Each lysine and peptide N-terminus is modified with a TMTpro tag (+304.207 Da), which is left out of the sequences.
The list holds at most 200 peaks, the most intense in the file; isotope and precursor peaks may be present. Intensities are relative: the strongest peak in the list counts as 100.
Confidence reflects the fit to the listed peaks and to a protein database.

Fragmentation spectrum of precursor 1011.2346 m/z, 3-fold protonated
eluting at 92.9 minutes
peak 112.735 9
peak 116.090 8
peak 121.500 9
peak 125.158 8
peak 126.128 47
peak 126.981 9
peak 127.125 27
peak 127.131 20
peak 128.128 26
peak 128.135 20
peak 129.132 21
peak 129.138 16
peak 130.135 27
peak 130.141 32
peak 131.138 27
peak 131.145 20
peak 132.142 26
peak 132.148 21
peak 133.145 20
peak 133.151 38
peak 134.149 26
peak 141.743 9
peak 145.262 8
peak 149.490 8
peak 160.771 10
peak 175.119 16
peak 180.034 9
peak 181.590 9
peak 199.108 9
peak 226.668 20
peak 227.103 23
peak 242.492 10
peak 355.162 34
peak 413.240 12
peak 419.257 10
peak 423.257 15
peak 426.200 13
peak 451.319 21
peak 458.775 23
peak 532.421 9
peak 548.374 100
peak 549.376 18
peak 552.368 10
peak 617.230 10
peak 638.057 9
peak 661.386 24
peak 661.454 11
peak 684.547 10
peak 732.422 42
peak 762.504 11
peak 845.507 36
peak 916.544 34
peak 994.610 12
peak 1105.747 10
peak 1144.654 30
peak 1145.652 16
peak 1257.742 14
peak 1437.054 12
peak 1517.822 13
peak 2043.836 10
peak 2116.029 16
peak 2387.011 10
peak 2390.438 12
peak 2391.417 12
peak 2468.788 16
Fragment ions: 451.319 -> y1 | 548.374 -> y2 | 661.454 -> y3 | 762.504 -> y4 | 419.257 -> b1 | 661.386 -> b3 | 732.422 -> b4 | 845.507 -> b5 | 916.544 -> b6 | 1144.654 -> b8 | 1257.742 -> b9 | 1517.822 -> b11 | 199.108 -> internal EP-28 | 227.103 -> internal EP | 355.162 -> internal PEQ | 413.240 -> internal LALD | 426.200 -> internal PEQA | 126.128 -> reporter ion | 127.125 -> reporter ion | 127.131 -> reporter ion | 128.128 -> reporter ion | 128.135 -> reporter ion | 129.132 -> reporter ion | 129.138 -> reporter ion | 130.135 -> reporter ion | 130.141 -> reporter ion | 131.138 -> reporter ion | 131.145 -> reporter ion | 132.142 -> reporter ion | 132.148 -> reporter ion | 133.145 -> reporter ion | 133.151 -> reporter ion | 134.149 -> reporter ion | 549.376 -> y2+i | 1145.652 -> b8+i
Proposed sequence: NLEALALDLMEPEQAVDLTLPK (prob. 0.99)
Mods: only the fixed ones; Elemental formula: C123[13C]14H229N27[15N]4O42S; Mass error: +0.4 ppm; Bond coverage: 12 of 21; Protein: X-ray repair cross-complementing protein 6 (XRCC6, P12956); Taxon: Homo sapiens; Order not shown by the fragments: L2-E3, L7-D8, M10-E11, P12-L18

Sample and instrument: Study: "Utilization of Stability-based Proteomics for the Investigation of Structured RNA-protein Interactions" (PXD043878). organism=Homo sapiens. LNCaP nuclear lysates treated with RNA ligands; SPROX, TPP or triple helix pulldown; iFASP digestion, TMT 16-plex labelling, offline C18 cleanup; LC-MS/MS on Orbitrap Exploris 480. Experimental condition: strain: LNCaP; material: nuclear lysate. The proteins were cleaved with trypsin. Setup: Orbitrap Exploris 480, HCD.